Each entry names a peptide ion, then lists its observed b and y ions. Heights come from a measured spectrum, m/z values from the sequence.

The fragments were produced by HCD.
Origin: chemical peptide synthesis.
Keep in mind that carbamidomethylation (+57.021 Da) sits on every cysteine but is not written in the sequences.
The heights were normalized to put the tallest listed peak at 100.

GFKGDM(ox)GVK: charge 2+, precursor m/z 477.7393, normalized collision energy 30
147.113 / 36 [y1], 205.097 / 12 [b2], 246.181 / 4 [y2], 375.694 / 65 [y7++]
390.214 / 4 [b4], 404.687 / 5 [b8++], 449.229 / 15 [y8++], 450.238 / 24 [y4]
505.241 / 15 [b5], 565.265 / 8 [y5], 622.286 / 100 [y6], 652.276 / 1 [b6]
709.297 / 6 [b7], 750.381 / 43 [y7], 808.366 / 14 [b8]

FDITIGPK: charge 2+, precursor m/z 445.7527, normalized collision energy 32
147.113 / 31 [y1], 244.166 / 34 [y2], 263.103 / 34 [b2], 301.187 / 79 [y3]
376.187 / 2 [b3], 414.271 / 29 [y4], 515.319 / 60 [y5], 628.403 / 90 [y6]
743.430 / 100 [y7]

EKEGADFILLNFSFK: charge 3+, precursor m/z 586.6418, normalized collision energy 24
147.113 / 3 [y1], 258.145 / 2 [b2], 294.181 / 6 [y2], 315.640 / 1 [b6++]
321.666 / 1 [y5++], 378.208 / 8 [y6++], 381.213 / 7 [y3], 387.187 / 1 [b3]
389.174 / 8 [b7++], 434.750 / 20 [y7++], 445.716 / 10 [b8++], 491.292 / 4 [y8++]
502.258 / 7 [b9++], 515.246 / 1 [b5], 528.282 / 13 [y4], 558.800 / 2 [b10++]
564.826 / 1 [y9++], 615.822 / 1 [b11++], 630.273 / 9 [b6], 642.325 / 64 [y5]
689.356 / 1 [b12++], 755.409 / 99 [y6], 777.341 / 56 [b7], 868.493 / 100 [y7]
890.425 / 43 [b8], 981.577 / 7 [y8], 1003.509 / 15 [b9], 1116.594 / 1 [b10]
1128.645 / 1 [y9], 1230.636 / 1 [b11]

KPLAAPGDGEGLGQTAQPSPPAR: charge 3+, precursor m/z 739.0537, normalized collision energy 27
175.119 / 1 [y1], 220.634 / 4 [y4++], 226.155 / 1 [b2], 246.156 / 1 [y2]
264.150 / 1 [y5++], 312.677 / 18 [y6++], 339.239 / 2 [b3], 343.209 / 3 [y3]
376.706 / 2 [y7++], 404.222 / 1 [b9++], 410.276 / 5 [b4], 440.262 / 19 [y4]
462.749 / 1 [y9++], 468.743 / 1 [b10++], 481.313 / 15 [b5], 497.254 / 5 [b11++]
526.778 / 1 [y10++], 527.294 / 5 [y5], 553.796 / 5 [b12++], 555.289 / 1 [y11++]
578.366 / 1 [b6], 582.306 / 4 [b13++], 624.346 / 100 [y6], 635.388 / 1 [b7]
640.341 / 1 [y13++], 646.336 / 7 [b14++], 696.859 / 13 [b15++], 732.378 / 9 [b16++]
733.373 / 9 [y15++], 750.414 / 3 [b8], 752.405 / 22 [y7], 796.407 / 9 [b17++]
807.436 / 1 [b9], 823.442 / 17 [y8], 844.934 / 1 [b18++], 867.924 / 3 [y18++]
888.450 / 1 [b19++], 924.490 / 12 [y9], 936.479 / 5 [b10], 993.500 / 9 [b11]
1052.548 / 3 [y10], 1106.584 / 9 [b12], 1109.570 / 6 [y11], 1163.605 / 4 [b13]
1291.664 / 5 [b14], 1392.712 / 2 [b15], 1463.749 / 4 [b16], 1591.807 / 4 [b17]

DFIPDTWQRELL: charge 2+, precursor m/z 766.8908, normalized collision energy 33
132.102 / 3 [y1], 245.186 / 4 [y2], 263.103 / 79 [b2], 376.187 / 5 [b3]
422.737 / 1 [y6++], 530.330 / 10 [y4], 579.301 / 29 [y9++], 635.843 / 2 [y10++]
658.388 / 11 [y5], 701.344 / 2 [b11++], 844.468 / 12 [y6], 945.515 / 33 [y7]
1060.542 / 16 [y8], 1157.595 / 100 [y9], 1270.679 / 2 [y10], 1288.596 / 2 [b10]

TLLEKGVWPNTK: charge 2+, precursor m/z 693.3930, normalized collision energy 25
147.113 / 11 [y1], 215.139 / 61 [b2], 248.160 / 14 [y2], 328.223 / 26 [b3]
362.203 / 6 [y3], 371.229 / 6 [b7++], 457.266 / 29 [b4], 459.256 / 100 [y4]
464.269 / 1 [b8++], 465.264 / 10 [y8++], 512.795 / 1 [b9++], 529.785 / 11 [y9++]
569.816 / 1 [b10++], 585.361 / 10 [b5], 586.327 / 81 [y10++], 620.340 / 4 [b11++]
642.382 / 9 [b6], 642.869 / 14 [y11++], 645.336 / 43 [y5], 741.451 / 31 [b7]
744.404 / 9 [y6], 801.425 / 80 [y7], 927.530 / 44 [b8], 929.520 / 36 [y8]
1024.583 / 2 [b9], 1058.563 / 31 [y9], 1138.625 / 6 [b10], 1171.647 / 27 [y10]
1239.673 / 4 [b11]

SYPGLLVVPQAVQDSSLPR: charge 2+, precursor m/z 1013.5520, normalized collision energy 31
175.119 / 1 [y1], 251.103 / 1 [b2], 272.172 / 4 [y2], 385.256 / 1 [y3]
405.177 / 2 [b4], 518.261 / 3 [b5], 559.320 / 14 [y5], 599.315 / 5 [y11++]
631.345 / 4 [b6], 648.849 / 1 [y12++], 674.347 / 1 [y6], 730.413 / 4 [b7]
802.405 / 3 [y7], 811.467 / 2 [y15++], 829.482 / 2 [b8], 888.504 / 3 [y17++]
901.474 / 3 [y8], 972.511 / 3 [y9], 1100.569 / 2 [y10], 1197.622 / 100 [y11]
1296.691 / 29 [y12], 1395.759 / 18 [y13], 1508.843 / 9 [y14], 1621.927 / 1 [y15]
1678.949 / 1 [y16], 1776.001 / 1 [y17]

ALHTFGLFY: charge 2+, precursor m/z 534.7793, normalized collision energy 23
182.081 / 100 [y1], 322.187 / 2 [b3], 329.150 / 54 [y2], 370.708 / 4 [b7++]
423.235 / 2 [b4], 442.234 / 1 [y3], 444.242 / 15 [b8++], 499.255 / 1 [y4]
499.261 / 1 [y8++], 570.303 / 3 [b5], 627.325 / 7 [b6], 646.324 / 1 [y5]
740.409 / 59 [b7], 747.371 / 1 [y6], 884.430 / 1 [y7], 887.477 / 56 [b8]

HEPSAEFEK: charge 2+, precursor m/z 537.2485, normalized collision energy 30
147.113 / 7 [y1], 267.109 / 73 [b2], 276.155 / 3 [y2], 404.198 / 1 [y7++]
423.224 / 7 [y3], 451.194 / 1 [b4], 522.231 / 2 [b5], 552.266 / 3 [y4]
623.304 / 2 [y5], 651.273 / 8 [b6], 710.336 / 4 [y6], 798.342 / 6 [b7]
807.388 / 100 [y7], 927.384 / 5 [b8], 936.431 / 12 [y8]

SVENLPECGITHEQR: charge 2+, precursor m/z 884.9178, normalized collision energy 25
175.119 / 16 [y1], 187.108 / 8 [b2], 316.150 / 8 [b3], 430.193 / 19 [b4]
543.277 / 26 [b5], 569.279 / 8 [y4], 613.783 / 40 [y10++], 670.325 / 16 [y11++]
670.327 / 16 [y5], 727.346 / 13 [y12++], 791.868 / 28 [y13++], 1000.463 / 9 [y8]
1226.558 / 100 [y10]

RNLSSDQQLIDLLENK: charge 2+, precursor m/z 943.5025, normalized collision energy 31
147.113 / 18 [y1], 261.156 / 99 [y2], 271.151 / 3 [b2], 384.235 / 10 [b3]
390.198 / 42 [y3], 465.225 / 22 [b8++], 503.282 / 40 [y4], 521.767 / 45 [b9++]
558.299 / 10 [b5], 578.309 / 13 [b10++], 616.366 / 47 [y5], 635.823 / 44 [b11++]
673.326 / 86 [b6], 692.365 / 15 [b12++], 731.393 / 37 [y6], 801.385 / 17 [b7]
844.477 / 12 [y7], 929.444 / 52 [b8], 957.562 / 5 [y8], 1042.528 / 50 [b9]
1155.612 / 53 [b10], 1213.679 / 9 [y10], 1270.639 / 100 [b11], 1383.723 / 35 [b12]
1496.807 / 17 [b13], 1625.849 / 16 [b14]

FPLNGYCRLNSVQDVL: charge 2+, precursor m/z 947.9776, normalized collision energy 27
245.128 / 11 [b2], 358.213 / 6 [b3], 472.255 / 4 [b4], 474.256 / 13 [y4]
529.277 / 4 [b5], 711.353 / 13 [b12++], 775.383 / 21 [b13++], 832.896 / 100 [b14++]
874.443 / 22 [y15++], 882.430 / 46 [b15++], 1121.556 / 11 [b9], 1235.599 / 12 [b10]
1421.699 / 19 [b12], 1423.700 / 5 [y12]

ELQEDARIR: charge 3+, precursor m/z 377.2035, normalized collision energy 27
175.119 / 11 [y1], 222.656 / 1 [y3++], 243.134 / 1 [b2], 258.174 / 88 [y4++]
288.203 / 6 [y2], 315.688 / 31 [y5++], 380.209 / 76 [y6++], 444.238 / 100 [y7++]
500.780 / 11 [y8++], 515.341 / 2 [y4], 630.368 / 1 [y5]

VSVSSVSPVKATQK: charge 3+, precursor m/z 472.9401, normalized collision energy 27
147.113 / 10 [y1], 187.108 / 42 [b2], 373.208 / 3 [b4], 376.219 / 4 [y3]
386.240 / 5 [y7++], 429.756 / 12 [y8++], 460.240 / 2 [b5], 479.290 / 6 [y9++]
522.806 / 21 [y10++], 566.322 / 100 [y11++], 575.351 / 2 [y5], 615.856 / 74 [y12++]
659.372 / 88 [y13++], 771.472 / 18 [y7], 858.504 / 19 [y8], 957.573 / 2 [y9]
1044.605 / 4 [y10], 1131.637 / 3 [y11]